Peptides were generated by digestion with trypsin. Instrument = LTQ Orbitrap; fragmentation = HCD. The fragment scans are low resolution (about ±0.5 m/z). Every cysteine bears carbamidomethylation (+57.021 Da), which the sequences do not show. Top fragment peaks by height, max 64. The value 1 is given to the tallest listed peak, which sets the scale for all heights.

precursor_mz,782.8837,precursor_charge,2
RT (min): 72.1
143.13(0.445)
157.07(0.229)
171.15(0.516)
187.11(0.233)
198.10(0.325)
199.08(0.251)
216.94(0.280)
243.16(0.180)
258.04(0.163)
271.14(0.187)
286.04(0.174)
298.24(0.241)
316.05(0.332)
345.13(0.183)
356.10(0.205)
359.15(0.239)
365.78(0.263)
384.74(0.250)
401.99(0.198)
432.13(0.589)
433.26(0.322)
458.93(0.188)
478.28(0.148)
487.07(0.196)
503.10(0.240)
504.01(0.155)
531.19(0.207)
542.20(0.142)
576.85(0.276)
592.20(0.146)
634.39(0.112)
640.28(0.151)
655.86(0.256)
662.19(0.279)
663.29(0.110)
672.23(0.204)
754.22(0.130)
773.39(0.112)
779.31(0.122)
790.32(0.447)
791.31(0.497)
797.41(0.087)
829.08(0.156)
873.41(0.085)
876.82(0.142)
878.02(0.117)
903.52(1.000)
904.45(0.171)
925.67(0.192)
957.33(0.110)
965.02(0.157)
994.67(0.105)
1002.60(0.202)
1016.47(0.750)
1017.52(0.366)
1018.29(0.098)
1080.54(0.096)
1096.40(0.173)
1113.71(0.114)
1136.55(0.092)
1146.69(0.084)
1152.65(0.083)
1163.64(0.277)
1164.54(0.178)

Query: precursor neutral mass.
Neutral mass: 1563.753 Da; formula: (m/z − 1.00728) × 2.

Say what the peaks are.
432.13 y4+, 790.32 y7+ +QDD, 903.52 y8+ +L, 1016.47 y9+ +L, 1163.64 y10+ +F, 187.11 b2+ +DA, 401.99 b4+ +NT, 157.07 y1-H2O+, 531.19 b5-H2O+, 634.39 a6+, 662.19 y6+ or b6+, 904.45 y8+ isotope, 1017.52 y9+ isotope, 1164.54 y10+ isotope

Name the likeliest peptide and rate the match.
DANTFLLQDDVSAR
Chance of being right: 99%

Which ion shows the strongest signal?
m/z 903.52: y8+, the last 8 residues (LQDDVSAR), charge 1+.

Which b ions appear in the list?
b2 and b4.

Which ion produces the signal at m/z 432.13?
m/z 432.13 = y4+; the last 4 residues (VSAR), charge 1+.

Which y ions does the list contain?
y4, y7, y8, y9 and y10.